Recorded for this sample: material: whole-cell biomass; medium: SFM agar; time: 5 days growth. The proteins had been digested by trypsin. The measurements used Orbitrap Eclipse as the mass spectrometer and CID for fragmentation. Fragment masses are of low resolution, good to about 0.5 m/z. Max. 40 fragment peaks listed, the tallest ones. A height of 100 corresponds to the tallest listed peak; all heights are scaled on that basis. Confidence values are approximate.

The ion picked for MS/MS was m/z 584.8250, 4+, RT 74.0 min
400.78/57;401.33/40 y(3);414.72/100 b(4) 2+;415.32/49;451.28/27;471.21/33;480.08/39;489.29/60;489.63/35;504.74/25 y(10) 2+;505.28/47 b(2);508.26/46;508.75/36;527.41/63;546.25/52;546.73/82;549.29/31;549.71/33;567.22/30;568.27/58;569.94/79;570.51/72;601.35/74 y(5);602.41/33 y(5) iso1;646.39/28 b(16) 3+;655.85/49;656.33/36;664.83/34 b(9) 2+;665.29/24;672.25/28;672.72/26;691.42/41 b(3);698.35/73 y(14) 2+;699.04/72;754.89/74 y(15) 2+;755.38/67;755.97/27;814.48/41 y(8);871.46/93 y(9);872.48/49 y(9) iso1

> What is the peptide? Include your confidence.
(+304.21)-TVWHINTTAHGGGVAELLR
Estimated probability: 99%

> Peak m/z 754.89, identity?
The peak at m/z 754.89 is the ion y(15) 2+, which here means the last 15 residues (INTTAHGGGVAELLR), charge 2+.

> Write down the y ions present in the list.
y3, y5, y8, y9, y10, y14 and y15.

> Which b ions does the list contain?
b2, b3, b4, b9 and b16.

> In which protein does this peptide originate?
Trehalose synthase (KY5_0700, A0A291Q2I5), residues 25 to 43.